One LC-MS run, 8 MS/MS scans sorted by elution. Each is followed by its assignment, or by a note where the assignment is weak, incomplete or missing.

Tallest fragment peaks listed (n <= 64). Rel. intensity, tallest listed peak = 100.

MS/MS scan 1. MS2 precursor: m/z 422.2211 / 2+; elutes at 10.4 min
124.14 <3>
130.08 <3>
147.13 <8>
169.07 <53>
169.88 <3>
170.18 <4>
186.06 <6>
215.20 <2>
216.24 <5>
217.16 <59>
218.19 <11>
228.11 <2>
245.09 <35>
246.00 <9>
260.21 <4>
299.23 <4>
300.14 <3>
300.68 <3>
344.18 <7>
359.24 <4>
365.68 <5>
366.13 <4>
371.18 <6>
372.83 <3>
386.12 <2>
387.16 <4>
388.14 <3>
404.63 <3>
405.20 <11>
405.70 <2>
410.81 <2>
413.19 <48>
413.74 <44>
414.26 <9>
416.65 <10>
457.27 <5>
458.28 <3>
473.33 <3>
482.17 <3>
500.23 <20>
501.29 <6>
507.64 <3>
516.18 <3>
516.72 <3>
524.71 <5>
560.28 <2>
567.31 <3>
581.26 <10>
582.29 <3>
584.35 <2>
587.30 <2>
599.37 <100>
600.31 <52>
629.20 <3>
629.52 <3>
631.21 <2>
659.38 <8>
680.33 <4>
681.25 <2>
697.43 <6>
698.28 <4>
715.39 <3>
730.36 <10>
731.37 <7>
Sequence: LMVESHK (confidence 90%)
Bond coverage: 6 of 6
Matched peaks: y1-NH3 = 130.08 | y1 = 147.13 | a2 = 217.16 | b2 = 245.09 | b3 = 344.18 | y3 = 371.18 | parent-H2O++ = 413.19 | b4 = 473.33 | y4 = 500.23 | y4 isotope = 501.29 | b5 = 560.28 | y5-H2O = 581.26 | y5 = 599.37 | y5 isotope = 600.31 | b6 = 697.43 | b6 isotope = 698.28 | y6 = 730.36

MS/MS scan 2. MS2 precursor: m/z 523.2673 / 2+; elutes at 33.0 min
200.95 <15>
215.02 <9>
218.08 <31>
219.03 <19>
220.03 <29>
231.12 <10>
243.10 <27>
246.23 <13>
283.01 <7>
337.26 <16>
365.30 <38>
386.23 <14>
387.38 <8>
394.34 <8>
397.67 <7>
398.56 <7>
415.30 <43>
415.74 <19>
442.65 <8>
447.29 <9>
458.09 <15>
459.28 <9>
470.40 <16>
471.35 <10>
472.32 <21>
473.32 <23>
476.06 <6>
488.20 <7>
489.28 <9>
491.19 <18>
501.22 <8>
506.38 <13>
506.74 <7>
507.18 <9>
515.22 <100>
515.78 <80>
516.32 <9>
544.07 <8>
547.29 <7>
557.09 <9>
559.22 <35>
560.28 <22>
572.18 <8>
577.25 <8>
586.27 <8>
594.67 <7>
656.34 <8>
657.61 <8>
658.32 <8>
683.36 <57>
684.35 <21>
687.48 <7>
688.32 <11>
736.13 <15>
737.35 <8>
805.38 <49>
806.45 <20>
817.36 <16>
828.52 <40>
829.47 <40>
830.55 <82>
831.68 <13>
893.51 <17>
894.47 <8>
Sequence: unidentified

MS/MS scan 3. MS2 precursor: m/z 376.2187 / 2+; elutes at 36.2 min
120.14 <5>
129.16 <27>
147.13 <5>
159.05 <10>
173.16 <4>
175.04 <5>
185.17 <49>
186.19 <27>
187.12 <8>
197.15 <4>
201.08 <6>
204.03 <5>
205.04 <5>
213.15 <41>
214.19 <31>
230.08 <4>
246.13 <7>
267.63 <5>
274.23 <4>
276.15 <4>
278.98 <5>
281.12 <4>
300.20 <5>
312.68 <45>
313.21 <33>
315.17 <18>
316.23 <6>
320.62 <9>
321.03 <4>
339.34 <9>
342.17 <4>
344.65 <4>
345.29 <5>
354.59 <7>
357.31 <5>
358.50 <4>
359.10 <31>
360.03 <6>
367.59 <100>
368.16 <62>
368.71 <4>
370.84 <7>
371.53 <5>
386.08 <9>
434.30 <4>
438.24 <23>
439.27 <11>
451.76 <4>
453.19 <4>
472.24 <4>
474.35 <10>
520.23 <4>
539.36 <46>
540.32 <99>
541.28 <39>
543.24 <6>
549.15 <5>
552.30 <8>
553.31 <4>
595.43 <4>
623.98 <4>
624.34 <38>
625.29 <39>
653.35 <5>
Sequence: not identified

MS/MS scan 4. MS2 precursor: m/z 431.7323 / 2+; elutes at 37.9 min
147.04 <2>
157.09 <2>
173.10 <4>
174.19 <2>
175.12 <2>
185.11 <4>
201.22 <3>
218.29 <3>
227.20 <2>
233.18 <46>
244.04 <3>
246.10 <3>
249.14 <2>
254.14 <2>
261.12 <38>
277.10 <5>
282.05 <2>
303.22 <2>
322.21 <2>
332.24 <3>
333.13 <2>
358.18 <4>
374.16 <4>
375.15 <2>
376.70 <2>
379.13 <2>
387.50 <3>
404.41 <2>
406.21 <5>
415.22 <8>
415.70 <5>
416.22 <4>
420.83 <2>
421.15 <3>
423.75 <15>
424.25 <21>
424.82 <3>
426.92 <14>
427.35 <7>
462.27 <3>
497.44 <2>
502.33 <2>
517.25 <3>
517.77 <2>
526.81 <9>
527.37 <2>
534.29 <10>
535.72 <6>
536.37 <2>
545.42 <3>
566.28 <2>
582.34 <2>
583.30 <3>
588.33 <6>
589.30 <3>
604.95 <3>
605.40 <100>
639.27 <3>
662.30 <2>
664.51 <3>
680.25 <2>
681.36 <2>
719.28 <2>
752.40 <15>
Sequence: unidentified

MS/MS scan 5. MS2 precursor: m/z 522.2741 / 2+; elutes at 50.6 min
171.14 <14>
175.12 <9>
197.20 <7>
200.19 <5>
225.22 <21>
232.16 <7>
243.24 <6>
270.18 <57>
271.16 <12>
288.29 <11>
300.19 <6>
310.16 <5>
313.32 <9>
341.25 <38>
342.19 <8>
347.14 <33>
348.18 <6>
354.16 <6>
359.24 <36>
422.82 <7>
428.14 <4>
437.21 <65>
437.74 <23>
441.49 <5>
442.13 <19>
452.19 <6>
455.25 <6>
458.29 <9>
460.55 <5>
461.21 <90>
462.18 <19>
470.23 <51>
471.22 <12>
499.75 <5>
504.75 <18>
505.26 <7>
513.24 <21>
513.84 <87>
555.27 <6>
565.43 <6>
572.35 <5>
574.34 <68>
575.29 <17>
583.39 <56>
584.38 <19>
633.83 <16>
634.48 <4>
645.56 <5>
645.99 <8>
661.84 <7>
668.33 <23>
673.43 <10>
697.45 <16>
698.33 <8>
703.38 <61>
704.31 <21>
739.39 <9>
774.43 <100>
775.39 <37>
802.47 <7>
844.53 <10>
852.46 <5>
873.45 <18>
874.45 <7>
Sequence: unknown

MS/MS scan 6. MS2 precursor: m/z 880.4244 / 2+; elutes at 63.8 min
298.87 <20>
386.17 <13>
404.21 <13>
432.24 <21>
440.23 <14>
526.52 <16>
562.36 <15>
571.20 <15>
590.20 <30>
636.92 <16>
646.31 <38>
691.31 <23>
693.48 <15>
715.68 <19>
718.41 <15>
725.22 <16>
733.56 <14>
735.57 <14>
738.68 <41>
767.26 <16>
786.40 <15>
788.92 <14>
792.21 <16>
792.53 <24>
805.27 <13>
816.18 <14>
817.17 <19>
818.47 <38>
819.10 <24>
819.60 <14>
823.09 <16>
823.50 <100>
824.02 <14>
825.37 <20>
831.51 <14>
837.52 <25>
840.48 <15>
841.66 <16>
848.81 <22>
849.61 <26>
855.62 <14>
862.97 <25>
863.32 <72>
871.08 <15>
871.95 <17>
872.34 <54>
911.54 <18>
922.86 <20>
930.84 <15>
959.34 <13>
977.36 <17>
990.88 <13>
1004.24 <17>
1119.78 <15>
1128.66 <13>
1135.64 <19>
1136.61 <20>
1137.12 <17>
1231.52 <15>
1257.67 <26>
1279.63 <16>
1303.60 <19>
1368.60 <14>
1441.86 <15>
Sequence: no confident match

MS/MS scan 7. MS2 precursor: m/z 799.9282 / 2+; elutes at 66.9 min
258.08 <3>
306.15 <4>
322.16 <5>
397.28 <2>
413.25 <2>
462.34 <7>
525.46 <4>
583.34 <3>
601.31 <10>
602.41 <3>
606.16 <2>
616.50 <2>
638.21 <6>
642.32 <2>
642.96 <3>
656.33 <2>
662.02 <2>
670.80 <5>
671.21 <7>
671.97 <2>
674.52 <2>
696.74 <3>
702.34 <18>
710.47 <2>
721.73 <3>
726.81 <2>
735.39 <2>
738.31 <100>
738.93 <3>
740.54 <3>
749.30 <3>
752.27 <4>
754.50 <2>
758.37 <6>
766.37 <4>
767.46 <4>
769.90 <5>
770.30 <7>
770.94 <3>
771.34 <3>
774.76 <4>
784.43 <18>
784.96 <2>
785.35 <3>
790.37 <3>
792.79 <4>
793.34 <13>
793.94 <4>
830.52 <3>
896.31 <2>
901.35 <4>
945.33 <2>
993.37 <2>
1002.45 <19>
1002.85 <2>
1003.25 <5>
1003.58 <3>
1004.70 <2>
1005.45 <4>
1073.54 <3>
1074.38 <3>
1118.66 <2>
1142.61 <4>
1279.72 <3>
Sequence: unknown

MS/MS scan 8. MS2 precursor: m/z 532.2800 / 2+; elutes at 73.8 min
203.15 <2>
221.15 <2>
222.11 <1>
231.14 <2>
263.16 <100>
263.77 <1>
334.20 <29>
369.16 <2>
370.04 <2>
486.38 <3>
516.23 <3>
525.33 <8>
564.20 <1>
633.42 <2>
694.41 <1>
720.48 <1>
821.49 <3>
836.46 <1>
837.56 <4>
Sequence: no confident match

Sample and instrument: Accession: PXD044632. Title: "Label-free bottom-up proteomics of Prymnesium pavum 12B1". Source organism: Prymnesium parvum. Recorded for this sample: strain: 12B1; material: lyophilized cell pellet; extract: tryptic peptides (urea/SDS lysate). Digestion of the proteins employed trypsin. Instrument and fragmentation method: Orbitrap Fusion, CID. Expect fragment mass errors of up to 0.5 m/z.